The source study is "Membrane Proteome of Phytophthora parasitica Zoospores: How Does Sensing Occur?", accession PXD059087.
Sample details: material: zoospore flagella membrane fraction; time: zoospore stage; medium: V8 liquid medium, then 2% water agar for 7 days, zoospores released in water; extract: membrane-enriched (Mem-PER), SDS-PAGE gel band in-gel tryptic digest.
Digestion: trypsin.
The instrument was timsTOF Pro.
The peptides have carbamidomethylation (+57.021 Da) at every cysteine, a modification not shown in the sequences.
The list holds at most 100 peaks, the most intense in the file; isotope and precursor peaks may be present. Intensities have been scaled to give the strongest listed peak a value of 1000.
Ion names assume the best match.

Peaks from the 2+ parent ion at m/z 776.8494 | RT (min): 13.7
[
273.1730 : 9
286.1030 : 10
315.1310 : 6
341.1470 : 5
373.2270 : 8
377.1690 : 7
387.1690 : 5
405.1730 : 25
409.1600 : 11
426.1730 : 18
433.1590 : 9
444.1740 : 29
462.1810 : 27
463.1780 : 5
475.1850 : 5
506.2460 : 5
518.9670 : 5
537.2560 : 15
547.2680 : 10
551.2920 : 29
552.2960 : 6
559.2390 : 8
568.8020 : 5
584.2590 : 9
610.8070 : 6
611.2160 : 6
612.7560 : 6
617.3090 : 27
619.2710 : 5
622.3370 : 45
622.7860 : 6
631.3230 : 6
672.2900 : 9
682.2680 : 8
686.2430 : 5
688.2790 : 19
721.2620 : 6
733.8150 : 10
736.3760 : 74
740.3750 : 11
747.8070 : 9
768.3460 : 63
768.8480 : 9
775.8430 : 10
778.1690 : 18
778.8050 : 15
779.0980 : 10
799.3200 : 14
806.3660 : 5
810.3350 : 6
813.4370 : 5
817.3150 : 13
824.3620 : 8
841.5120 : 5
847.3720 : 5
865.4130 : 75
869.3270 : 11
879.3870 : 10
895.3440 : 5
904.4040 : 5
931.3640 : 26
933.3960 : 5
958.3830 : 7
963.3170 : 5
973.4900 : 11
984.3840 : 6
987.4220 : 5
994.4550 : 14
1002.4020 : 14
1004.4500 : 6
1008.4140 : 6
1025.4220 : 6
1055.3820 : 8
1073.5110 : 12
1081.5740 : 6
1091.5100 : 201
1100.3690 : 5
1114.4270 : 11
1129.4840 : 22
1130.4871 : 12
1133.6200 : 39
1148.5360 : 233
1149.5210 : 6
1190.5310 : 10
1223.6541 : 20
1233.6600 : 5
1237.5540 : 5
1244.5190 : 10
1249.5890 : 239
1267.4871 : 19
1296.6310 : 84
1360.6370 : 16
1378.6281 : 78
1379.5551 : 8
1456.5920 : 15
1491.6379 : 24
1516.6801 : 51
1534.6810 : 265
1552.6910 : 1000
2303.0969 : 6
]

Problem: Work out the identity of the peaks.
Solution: precursor (1552.6910); y11 (1249.5890); y10 (1148.5360); y9 (1091.5100); y12 (1378.6281); y7 (865.4130); y6 (736.3760); precursor-NH3^2 (768.3460); y5 (622.3370); b5-H2O (444.1740); y4 (551.2920); b5 (462.1810); b9 (931.3640); b7 (688.2790); y12-H2O (1360.6370); y9-H2O^2 (537.2560); b8-H2O (799.3200); y8 (994.4550); b10 (1002.4020); b8 (817.3150); y9-H2O (1073.5110); b3-H2O (286.1030); precursor-NH3^2 iso1 (768.8480); b6 (559.2390); ENA internal (315.1310); b10-H2O (984.3840); y4 iso1 (552.2960)

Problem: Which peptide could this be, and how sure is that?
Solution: {"SSETGPEENAFTQR": 0.99}

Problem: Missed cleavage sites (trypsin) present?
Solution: Missed sites: 0.